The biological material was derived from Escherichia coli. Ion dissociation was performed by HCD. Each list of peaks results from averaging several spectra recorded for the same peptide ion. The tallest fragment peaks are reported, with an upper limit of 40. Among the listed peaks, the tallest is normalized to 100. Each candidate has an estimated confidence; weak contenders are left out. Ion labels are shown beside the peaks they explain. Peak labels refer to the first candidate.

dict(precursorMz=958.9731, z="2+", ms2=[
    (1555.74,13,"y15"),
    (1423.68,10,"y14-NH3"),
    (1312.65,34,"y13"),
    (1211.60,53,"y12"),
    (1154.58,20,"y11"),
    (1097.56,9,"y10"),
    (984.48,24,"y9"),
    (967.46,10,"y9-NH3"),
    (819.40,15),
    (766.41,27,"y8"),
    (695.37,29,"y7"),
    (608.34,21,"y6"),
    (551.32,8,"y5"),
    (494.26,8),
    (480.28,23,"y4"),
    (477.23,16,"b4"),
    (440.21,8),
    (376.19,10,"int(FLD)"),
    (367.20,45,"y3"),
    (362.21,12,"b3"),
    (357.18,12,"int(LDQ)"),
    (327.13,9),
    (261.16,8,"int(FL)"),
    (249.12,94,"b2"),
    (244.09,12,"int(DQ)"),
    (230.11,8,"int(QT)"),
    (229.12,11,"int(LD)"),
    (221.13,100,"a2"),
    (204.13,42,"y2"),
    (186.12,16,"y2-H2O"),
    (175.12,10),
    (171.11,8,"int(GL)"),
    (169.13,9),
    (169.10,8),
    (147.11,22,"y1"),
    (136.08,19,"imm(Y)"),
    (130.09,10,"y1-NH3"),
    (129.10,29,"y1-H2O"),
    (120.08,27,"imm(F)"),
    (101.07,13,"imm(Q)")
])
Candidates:
1. TFLDQTGGLW[Dioxidation]ASGALYGK (99%)
Matched intensity: 92%
Bonds covered: 16 of 17
Protein's organism: Escherichia coli